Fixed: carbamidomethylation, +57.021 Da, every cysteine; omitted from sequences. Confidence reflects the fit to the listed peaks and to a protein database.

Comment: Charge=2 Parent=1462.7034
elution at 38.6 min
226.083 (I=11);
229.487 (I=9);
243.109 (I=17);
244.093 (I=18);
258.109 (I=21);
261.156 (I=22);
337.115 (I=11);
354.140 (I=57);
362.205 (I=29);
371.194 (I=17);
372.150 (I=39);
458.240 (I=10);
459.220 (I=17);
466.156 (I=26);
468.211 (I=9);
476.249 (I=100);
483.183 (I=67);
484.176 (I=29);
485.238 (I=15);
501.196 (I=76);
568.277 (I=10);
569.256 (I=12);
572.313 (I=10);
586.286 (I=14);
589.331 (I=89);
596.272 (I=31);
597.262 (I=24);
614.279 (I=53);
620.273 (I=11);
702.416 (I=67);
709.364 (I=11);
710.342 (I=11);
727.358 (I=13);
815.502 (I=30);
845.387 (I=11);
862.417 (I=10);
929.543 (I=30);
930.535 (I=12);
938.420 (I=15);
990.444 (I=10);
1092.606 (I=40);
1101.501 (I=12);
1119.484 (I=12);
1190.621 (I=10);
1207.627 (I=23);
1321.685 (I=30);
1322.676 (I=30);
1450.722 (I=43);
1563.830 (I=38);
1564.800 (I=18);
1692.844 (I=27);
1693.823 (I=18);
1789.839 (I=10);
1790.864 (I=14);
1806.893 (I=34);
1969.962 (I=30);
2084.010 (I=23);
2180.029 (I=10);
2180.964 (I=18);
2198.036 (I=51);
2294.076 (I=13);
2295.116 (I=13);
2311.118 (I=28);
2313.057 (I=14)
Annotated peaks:
261.16 y2 +NK
362.21 y3 +T
476.25 y4 +N
589.33 y5 +L
702.42 y6 +L
815.50 y7 +L
929.54 y8 +N
1092.61 y9 +Y
1207.63 y10 +D
1321.69 y11 +N
1450.72 y12 +E
1692.84 y14 +EL
1806.89 y15 +N
1969.96 y16 +Y
2084.01 y17 +N
2198.04 y18 +N
2311.12 y19 +I
244.09 b2 +EN
372.15 b3 +Q
501.20 b4 +E
614.28 b5 +I
727.36 b6 +I
458.24 y4-H2O
459.22 y4-NH3
572.31 y5-NH3
1190.62 y10-NH3
2180.03 y18-H2O
2294.08 y19-NH3
226.08 b2-H2O
354.14 b3-H2O
483.18 b4-H2O
484.18 b4-NH3
596.27 b5-H2O
597.26 b5-NH3
710.34 b6-NH3
938.42 b8-NH3
1101.50 b9-NH3
586.29 a5
243.11 int NQ
258.11 int QE
371.19 int QEI
485.24 int NQEI
Shortlist:
1) ENQEIINNYNELENDYNLLLNTNK, 99%
Modifications: none | Calculated monoisotopic mass: 2923.3836 Da | Precursor mass error: +3.0 ppm | Share of listed intensity explained: 80% | Bond coverage: 20 of 23 | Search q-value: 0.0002 | Observed mass: 2923.392 Da

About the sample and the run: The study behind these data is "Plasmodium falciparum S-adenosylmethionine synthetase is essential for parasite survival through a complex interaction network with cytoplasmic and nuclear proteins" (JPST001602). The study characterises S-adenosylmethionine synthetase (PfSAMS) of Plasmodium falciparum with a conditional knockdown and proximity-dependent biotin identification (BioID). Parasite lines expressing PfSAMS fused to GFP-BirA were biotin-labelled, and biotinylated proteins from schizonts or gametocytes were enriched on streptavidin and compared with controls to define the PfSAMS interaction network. Recorded for this sample: organism: Plasmodium falciparum; strain: NF54; extract: streptavidin pull-down of biotinylated proteins; method: nanoLC-MS/MS Orbitrap Exploris 480 DDA positive mode. The protease used was trypsin. Note that fragmentation was by HCD.